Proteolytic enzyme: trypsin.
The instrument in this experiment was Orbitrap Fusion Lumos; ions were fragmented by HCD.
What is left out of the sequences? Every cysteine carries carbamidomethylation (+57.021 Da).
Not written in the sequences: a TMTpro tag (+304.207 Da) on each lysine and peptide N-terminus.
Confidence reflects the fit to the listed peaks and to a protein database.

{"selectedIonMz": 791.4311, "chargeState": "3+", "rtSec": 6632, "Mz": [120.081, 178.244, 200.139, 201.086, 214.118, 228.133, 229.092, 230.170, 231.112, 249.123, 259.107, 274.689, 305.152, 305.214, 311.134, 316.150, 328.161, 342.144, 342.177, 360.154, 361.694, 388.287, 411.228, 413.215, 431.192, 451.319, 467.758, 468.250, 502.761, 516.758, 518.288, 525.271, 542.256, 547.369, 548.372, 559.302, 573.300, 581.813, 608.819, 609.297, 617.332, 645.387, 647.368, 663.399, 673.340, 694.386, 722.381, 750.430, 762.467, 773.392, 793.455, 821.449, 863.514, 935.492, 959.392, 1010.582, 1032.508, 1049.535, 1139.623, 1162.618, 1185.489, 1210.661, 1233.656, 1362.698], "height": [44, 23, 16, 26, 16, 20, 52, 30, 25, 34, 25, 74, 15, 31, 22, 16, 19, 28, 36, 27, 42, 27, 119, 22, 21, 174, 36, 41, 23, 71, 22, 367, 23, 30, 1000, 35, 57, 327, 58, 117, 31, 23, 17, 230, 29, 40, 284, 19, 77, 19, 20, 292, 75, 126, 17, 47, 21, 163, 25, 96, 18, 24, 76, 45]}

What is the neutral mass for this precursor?
2371.271 Da, i.e. (m/z − 1.00728) × 3.

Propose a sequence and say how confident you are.
SGCIVNNLAEFTVDPK
Certainty: 99%

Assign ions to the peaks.
120.081 [imm F], 200.139 [internal NL-28], 201.086 [internal AE], 214.118 [internal VN], 228.133 [internal NL], 229.092 [internal NN], 231.112 [internal FT-18], 249.123 [internal FT], 274.689 [y(2)^2], 305.214 [intact tag], 316.150 [internal TVD], 328.161 [internal VNN], 342.177 [internal NNL], 413.215 [internal NNLA], 451.319 [y(1)], 548.372 [y(2)], 609.297 [b(3)], 645.387 [y(3)-18], 663.399 [y(3)], 694.386 [a(4)], 722.381 [b(4)], 762.467 [y(4)], 793.455 [a(5)], 821.449 [b(5)], 863.514 [y(5)], 935.492 [b(6)], 1010.582 [y(6)], 1032.508 [b(7)-17], 1049.535 [b(7)], 1139.623 [y(7)], 1162.618 [b(8)], 1210.661 [y(8)], 1233.656 [b(9)], 1362.698 [b(10)]

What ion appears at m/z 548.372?
m/z 548.372: y(2), the last 2 residues (PK), charge 1+.